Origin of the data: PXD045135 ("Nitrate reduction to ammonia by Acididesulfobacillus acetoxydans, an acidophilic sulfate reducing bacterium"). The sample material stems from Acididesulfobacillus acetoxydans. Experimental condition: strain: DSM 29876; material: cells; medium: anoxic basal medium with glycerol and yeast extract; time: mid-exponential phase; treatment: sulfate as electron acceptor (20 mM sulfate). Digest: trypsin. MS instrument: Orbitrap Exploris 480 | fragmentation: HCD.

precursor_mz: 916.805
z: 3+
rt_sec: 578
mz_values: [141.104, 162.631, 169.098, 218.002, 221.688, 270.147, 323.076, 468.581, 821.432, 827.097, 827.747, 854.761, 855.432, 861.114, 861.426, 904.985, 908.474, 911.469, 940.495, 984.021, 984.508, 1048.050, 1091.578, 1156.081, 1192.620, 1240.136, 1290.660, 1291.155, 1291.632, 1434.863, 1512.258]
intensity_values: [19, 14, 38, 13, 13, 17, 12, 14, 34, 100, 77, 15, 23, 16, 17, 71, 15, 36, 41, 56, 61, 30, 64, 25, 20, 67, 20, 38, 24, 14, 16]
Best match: APTPAESQSAPAPAAAQHTPAPAARPER - 90%
Chemical formula: C117H186N38O39; Intensity explained: 58%; Backbone bonds with an ion: 8 of 27; From protein: Flagellar biosynthesis protein FlhF (DEACI_0254, A0A8S0WHW0); Location: 94-121; Species: Acididesulfobacillus acetoxydans; Stretches of unproven order: A1-P2, P4-A5, P11-R28
What each peak is: 904.985 is y18++; 940.495 is y19++; 984.021 is y20++; 1048.050 is y21++; 1091.578 is y22++; 1156.081 is y23++; 1240.136 is y25++; 827.097 is y25+++; 1290.660 is y26++; 169.098 is b2+; 270.147 is b3+; 141.104 is a2+; 1291.155 is y26++ isotope